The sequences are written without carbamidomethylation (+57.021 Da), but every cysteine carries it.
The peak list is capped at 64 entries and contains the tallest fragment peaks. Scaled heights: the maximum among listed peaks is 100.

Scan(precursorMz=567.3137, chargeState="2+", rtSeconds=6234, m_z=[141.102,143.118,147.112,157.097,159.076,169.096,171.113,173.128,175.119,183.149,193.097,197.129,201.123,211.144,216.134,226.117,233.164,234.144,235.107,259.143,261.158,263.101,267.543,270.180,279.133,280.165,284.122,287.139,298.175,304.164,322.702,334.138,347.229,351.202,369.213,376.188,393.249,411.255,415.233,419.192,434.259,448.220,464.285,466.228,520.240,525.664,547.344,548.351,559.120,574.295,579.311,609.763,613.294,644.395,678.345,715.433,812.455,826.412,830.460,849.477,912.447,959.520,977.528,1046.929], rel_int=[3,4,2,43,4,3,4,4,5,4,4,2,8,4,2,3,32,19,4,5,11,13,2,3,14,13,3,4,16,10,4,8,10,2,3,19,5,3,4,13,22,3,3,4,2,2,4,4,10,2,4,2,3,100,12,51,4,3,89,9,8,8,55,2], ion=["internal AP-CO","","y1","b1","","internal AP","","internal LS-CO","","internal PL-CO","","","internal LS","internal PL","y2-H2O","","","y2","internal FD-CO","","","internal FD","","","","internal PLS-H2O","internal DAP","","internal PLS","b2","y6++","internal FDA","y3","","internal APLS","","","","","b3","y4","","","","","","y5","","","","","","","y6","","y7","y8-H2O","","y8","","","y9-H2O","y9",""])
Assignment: (+43.01)-LFDAPLSISK (0.99)
Modifications: carbamylation on the N-terminus
Monoisotopic mass: 1132.6128 Da
Measured neutral mass: 1132.613 Da

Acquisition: Species of origin: Homo sapiens. Recorded for this sample: strain: NB4; material: cells; medium: RPMI-1640; method: label-free nanoLC-MS/MS, Q Exactive, Top10 HCD. Protease used: trypsin. The peptide ions were fragmented by HCD.